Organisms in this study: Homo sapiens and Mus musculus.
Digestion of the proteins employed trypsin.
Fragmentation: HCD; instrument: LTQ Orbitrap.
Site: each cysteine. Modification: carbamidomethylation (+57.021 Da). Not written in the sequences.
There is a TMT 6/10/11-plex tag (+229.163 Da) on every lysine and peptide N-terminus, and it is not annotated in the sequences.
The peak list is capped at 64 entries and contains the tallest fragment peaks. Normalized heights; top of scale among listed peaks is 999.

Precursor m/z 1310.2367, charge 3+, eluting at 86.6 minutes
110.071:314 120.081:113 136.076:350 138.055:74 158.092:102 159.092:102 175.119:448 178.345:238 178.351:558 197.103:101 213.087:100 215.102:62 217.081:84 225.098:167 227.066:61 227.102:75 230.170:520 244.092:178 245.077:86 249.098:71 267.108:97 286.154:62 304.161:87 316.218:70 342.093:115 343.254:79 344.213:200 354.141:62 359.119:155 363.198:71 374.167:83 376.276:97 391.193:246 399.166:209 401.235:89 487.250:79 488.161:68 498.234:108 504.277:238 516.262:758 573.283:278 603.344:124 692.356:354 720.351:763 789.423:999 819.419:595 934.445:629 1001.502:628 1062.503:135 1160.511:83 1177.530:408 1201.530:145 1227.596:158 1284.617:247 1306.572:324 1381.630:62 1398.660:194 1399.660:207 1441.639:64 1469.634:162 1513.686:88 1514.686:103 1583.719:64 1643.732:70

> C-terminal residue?
Arginine, i.e. R.

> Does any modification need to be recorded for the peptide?
Yes, it carries oxidation on M15.

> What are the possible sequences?
1) NGDGFVDQDEYIADM(ox)FSHEDNGPEPDWVLSER | 0.99

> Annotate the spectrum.
Imm-H (110.071) | Imm-F (120.081) | Imm-Y (136.076) | y_1-NH3 (158.092) | Imm-W (159.092) | y_1 (175.119) | internal SH-CO (197.103) | internal PD (213.087) | internal VD (215.102) | internal SE (217.081) | internal SH (225.098) | internal DE-H2O (227.066) | internal PE (227.102) | cleaved tag (230.170) | internal DQ (244.092) | internal DE (245.077) | internal HE-H2O (249.098) | internal HE (267.108) | y_2-H2O (286.154) | y_2 (304.161) | a_1 (316.218) | b_1 (344.213) | internal SHE (354.141) | internal DQD (359.119) | y_3-NH3 (374.167) | y_3 (391.193) | internal PDW (399.166) | b_2 (401.235) | y_4-NH3 (487.250) | internal DQDE (488.161) | internal PDWV (498.234) | y_4 (504.277) | b_3 (516.262) | b_4 (573.283) | y_5 (603.344) | a_5 (692.356) | b_5 (720.351) | y_6 (789.423) | b_6 (819.419) | b_7 (934.445) | y_8 (1001.502) | b_8 (1062.503) | b_9-NH3 (1160.511) | b_9 (1177.530) | y_10 (1227.596) | y_11 (1284.617) | b_10 (1306.572) | y_12-NH3 (1381.630) | y_12 (1398.660) | y_12 iso1 (1399.660) | a_11 (1441.639) | b_11 (1469.634) | y_13 (1513.686) | y_13 iso1 (1514.686)

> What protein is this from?
Reticulocalbin-1 (Rcn1, Q05186, Mus musculus), residues 212 to 243.

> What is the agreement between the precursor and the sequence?
-3.2 ppm, based on a calculated m/z of 1310.2409.